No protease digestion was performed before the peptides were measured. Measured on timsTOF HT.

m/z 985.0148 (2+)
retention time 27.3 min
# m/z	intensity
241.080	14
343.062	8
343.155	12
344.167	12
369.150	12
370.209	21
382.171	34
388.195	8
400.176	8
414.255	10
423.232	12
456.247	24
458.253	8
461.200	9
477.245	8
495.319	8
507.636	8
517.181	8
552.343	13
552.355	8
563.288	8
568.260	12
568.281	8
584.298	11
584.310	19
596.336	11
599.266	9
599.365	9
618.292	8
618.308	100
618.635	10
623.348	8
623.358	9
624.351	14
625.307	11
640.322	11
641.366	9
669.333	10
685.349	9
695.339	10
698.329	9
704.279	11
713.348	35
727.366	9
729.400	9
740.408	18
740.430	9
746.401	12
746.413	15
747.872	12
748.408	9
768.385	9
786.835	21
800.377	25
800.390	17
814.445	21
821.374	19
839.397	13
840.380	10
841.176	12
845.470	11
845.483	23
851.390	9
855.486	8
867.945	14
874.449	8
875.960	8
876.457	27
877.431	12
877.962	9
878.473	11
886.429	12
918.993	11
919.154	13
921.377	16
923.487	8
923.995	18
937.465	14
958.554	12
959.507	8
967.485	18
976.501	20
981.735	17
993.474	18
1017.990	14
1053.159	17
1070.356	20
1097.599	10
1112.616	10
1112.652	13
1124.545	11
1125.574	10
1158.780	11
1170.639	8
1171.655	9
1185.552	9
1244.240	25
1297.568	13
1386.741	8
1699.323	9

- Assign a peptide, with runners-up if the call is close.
  DVQLQESGPGLVKPSQSLS [firm, 99%]

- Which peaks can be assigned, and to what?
  - b3, 343.155
- internal QLQ, 370.209
- b4, 456.247
- b5, 584.298
- y6, 618.308
- a6, 685.349
- b6-H2O, 695.339
- b6, 713.348
- y7, 746.401
- b7, 800.377
- b8-H2O, 839.397
- b8-NH3, 840.380
- y8, 845.470
- b17 2+, 875.960
- y17 2+, 877.962
- y18-NH3 2+, 918.993
- b18-H2O 2+, 923.487
- b18-NH3 2+, 923.995
- y9, 958.554
- precursor-NH3 2+, 976.501
- b10-H2O, 993.474
- y11, 1112.616
- b11, 1124.545

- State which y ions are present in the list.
  y6, y7, y8, y9, y11 and y17.

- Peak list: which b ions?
  b3, b4, b5, b6, b7, b11 and b17.

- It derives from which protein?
  Ig heavy chain V region MOPC 315 (P01822), residues 19 to 37; the same sequence is also encoded elsewhere (other genes: 10).